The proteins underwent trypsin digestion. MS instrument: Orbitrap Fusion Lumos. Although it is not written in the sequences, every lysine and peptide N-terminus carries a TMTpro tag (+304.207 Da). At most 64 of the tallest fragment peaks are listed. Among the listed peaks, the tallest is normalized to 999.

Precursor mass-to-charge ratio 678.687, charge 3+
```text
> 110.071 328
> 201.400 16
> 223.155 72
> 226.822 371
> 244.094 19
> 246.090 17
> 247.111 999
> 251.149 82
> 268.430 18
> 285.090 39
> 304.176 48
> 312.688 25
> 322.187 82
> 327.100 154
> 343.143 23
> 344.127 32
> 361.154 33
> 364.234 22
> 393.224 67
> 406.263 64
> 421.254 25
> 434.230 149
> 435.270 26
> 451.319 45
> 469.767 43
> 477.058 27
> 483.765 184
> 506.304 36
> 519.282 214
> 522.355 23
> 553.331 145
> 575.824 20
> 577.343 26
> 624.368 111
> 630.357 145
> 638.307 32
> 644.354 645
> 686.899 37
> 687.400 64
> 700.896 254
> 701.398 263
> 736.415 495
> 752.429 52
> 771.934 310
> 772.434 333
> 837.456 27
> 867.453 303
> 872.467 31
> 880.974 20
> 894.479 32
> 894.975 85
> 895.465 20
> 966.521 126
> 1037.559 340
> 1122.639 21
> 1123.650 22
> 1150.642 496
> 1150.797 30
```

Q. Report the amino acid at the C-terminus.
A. Methionine (M)

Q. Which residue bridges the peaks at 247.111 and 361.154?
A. Subtraction gives 114.043, which matches the residue mass of asparagine (N) (114.043).

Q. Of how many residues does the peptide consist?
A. Its length is 16 residues.

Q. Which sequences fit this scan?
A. TFAQDVALHIAAMNPM 99%

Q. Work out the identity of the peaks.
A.
y(2): 247.111
b(9)++: 644.354
b(8): 1150.642
b(11)++: 736.415
b(7): 1037.559
b(12)++ isotope: 772.434
Imm-H: 110.071
b(12)++: 771.934
b(5): 867.453
b(10)++ isotope: 701.398
b(10)++: 700.896
b(2): 553.331
b(6): 966.521
b(3): 624.368
ALH internal: 322.187
LH internal: 251.149
LH-CO internal: 223.155
HIAA internal: 393.224
b(1): 406.263
b(4): 752.429
y(3): 361.154
b(14)++: 894.479
y(3)-NH3: 344.127
b(13)++: 837.456
ALHI internal: 435.270
VALH internal: 421.254
y(3)-H2O: 343.143
LHI internal: 364.234
QD internal: 244.094
MN internal: 246.090

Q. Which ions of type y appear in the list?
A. y2 and y3.